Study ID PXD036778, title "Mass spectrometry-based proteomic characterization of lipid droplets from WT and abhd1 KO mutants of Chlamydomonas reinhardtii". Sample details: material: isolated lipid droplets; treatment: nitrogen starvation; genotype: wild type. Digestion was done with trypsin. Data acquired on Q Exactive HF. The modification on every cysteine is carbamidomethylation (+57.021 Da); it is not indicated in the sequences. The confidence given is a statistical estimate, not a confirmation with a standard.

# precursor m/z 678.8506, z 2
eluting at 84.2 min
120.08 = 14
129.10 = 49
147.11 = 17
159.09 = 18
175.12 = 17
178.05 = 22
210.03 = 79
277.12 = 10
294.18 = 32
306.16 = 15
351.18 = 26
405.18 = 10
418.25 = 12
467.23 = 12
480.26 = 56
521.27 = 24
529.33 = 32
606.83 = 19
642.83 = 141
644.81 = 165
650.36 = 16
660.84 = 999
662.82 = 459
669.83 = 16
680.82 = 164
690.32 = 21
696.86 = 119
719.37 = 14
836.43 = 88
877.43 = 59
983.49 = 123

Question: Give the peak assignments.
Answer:
Imm-F 120.08
y(1)-H2O 129.10
y(1) 147.11
Imm-W 159.09
y(2) 294.18
y(3) 480.26
b(5) 521.27
y(10)++ 606.83
y(5) 650.36
y(7) 836.43
b(9) 877.43
y(8) 983.49

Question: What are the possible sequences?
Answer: SGTKFGEAVWFK
Estimated probability: 0.99
Other contenders: none found

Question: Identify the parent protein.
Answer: Chlorophyll a-b binding protein of LHCII type I, chloroplastic (cabII-1, P14273), residues 109 to 120; number of other genes with the same peptide: 3.